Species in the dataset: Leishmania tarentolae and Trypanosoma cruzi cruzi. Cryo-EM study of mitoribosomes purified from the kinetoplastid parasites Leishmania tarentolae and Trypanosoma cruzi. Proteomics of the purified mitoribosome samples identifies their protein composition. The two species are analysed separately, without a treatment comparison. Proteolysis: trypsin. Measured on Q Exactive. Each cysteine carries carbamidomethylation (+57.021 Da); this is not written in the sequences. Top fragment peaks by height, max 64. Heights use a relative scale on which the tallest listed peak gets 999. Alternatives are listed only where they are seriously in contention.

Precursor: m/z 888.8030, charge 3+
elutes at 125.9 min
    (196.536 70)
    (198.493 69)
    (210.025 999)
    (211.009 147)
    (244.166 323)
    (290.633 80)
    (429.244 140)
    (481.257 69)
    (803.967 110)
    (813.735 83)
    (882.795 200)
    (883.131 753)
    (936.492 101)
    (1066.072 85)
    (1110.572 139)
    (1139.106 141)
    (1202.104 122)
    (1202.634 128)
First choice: QMKFEQEHPLLASALRQLDGQPK (about even, 60%)
Matched peaks: 244.166 [y2]; 429.244 [y4]; 803.967 [y15(2+)]; 1139.106 [y20(2+)]; 1202.104 [b21-18(2+)]; 882.795 [precursor-18(3+)]; 883.131 [precursor-17(3+)]